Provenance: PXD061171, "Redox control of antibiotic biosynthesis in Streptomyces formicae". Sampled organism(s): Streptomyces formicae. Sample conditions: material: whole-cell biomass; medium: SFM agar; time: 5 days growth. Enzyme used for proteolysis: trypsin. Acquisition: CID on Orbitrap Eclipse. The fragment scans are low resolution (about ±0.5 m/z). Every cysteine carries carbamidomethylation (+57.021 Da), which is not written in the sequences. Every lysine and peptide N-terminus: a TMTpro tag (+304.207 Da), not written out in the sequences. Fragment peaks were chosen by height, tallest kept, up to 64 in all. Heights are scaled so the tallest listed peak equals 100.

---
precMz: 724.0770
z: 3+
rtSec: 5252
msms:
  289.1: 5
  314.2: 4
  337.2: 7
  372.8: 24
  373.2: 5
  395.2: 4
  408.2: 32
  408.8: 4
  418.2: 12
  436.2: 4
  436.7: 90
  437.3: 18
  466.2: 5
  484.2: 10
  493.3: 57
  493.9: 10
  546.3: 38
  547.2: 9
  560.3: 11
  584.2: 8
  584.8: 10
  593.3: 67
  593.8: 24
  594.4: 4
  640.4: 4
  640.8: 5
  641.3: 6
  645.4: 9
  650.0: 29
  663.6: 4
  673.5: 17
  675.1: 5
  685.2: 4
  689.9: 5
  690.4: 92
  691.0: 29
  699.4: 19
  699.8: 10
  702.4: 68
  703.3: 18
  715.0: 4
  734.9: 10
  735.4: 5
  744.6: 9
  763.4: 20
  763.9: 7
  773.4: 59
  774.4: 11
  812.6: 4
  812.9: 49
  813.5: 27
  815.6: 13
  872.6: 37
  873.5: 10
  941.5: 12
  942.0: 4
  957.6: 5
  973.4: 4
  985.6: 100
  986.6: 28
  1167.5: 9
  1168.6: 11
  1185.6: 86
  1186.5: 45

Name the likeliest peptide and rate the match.
IAAIAAGLPDTVAGVQENR - firm

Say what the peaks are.
  985.6 b8
  690.4 b12-18^2
  436.7 y8^2 or b7^2
  1185.6 y11
  702.4 y6
  593.3 y11^2
  773.4 y7
  812.9 b15^2
  1186.5 y11 iso1
  546.3 y4
  872.6 b7 or y8
  408.2 b6^2
  650.0 y12^2 or b11^2
  986.6 b8 iso1
  372.8 b5^2
  763.4 b14^2
  699.4 b12^2
  703.3 y6 iso1
  673.5 b4
  815.6 b6
  418.2 y3
  941.5 b17^2
  1168.6 y11-17
  774.4 y7 iso1
  560.3 b3
  734.9 b13^2
  645.4 y5
  744.6 b5
  547.2 y4 iso1
  289.1 y2
  973.4 y9

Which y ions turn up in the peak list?
y2, y3, y4, y5, y6, y7, y9 and y11.

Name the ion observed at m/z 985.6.
m/z 985.6: b8, the first 8 residues (IAAIAAGL), charge 1+.

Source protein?
3-ketoacyl-CoA thiolase, Acetyl-CoA acetyltransferase (KY5_7097, A0A291QKY9), residues 73 to 91.